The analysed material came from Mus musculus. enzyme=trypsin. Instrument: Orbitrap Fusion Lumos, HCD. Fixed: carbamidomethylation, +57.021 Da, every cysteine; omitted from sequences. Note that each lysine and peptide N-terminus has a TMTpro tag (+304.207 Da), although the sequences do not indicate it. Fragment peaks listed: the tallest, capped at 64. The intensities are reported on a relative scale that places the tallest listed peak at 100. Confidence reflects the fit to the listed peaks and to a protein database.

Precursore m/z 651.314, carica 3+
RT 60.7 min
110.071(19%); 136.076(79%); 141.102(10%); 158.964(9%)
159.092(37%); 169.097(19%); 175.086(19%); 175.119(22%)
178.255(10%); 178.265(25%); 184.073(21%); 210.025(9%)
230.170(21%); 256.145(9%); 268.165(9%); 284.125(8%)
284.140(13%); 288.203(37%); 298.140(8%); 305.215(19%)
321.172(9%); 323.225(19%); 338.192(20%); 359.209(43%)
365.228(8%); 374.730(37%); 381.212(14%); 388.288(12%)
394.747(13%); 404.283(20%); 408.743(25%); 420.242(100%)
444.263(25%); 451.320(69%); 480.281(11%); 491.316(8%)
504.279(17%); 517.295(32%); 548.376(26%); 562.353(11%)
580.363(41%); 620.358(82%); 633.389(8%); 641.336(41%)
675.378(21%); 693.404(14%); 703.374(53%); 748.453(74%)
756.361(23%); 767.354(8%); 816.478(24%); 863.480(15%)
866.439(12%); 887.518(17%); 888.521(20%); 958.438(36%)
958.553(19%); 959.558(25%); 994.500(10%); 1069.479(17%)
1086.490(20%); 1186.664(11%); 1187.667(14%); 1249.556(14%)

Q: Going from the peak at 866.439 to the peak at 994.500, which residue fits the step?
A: The observed gap, 128.061, agrees with the residue mass of glutamine (Q), 128.059.

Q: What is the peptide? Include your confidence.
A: {"DPWYQW[+15.9949]DHSELR": 0.90}

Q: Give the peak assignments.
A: [(175.119, "y1"), (288.203, "y2"), (504.279, "y4"), (641.336, "y5"), (321.172, "y5++"), (756.361, "y6"), (958.438, "y7"), (1086.490, "y8"), (1249.556, "y9"), (420.242, "b1"), (517.295, "b2"), (703.374, "b3"), (866.439, "b4"), (994.500, "b5"), (1069.479, "y8-NH3"), (675.378, "a3"), (110.071, "immonium H"), (136.076, "immonium Y"), (159.092, "immonium W"), (305.215, "tag ion")]

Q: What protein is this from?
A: NADH dehydrogenase [ubiquinone] 1 beta subcomplex subunit 8, mitochondrial (Ndufb8, Q9D6J5), residues 87 to 98; it is shared, with other genes numbering 1.

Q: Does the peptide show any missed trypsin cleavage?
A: None were missed.

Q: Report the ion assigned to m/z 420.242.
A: Peak m/z 420.242 -> b1: the first residue (D), charge 1+.